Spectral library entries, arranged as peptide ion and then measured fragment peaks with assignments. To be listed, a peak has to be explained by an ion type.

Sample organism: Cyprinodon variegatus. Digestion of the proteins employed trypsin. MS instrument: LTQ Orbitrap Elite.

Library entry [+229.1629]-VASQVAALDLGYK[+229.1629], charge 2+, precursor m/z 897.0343
101.070  5 = Q immonium
230.170  100 = whole tag
299.170  3 = int QVA
300.156  3 = int ALD
301.244  34 = a1
315.164  7 = int SQV
329.238  39 = b1
372.281  5 = a2
376.276  27 = y1
386.203  4 = int ASQV
400.275  30 = b2
487.307  21 = b3
539.339  13 = y2
587.372  12 = a4
596.361  27 = y3
597.356  2 = b4-H2O
615.365  52 = b4
686.437  4 = a5
709.445  31 = y4
714.437  24 = b5
785.471  26 = b6
824.469  11 = y5
828.518  3 = a7
856.505  17 = b7
1008.590  10 = y7
1079.625  13 = y8
1084.616  21 = b9
1793.048  15 = precursor
Reliability: firm

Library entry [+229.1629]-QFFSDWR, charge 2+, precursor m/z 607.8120
120.081  14 = F immonium
158.092  10 = y1-NH3
159.091  40 = W immonium
175.119  33 = y1
230.170  39 = whole tag
267.149  5 = int FF-CO
274.119  5 = int DW-CO
295.143  3 = int FF
302.112  2 = int DW
330.234  14 = a1
344.172  19 = y2-NH3
350.135  3 = int FSD
358.228  26 = b1
361.197  100 = y2
477.301  4 = a2
505.296  17 = b2
624.366  3 = a3
652.366  9 = b3
739.397  4 = b4
854.422  22 = b5
857.393  5 = y6
Reliability: good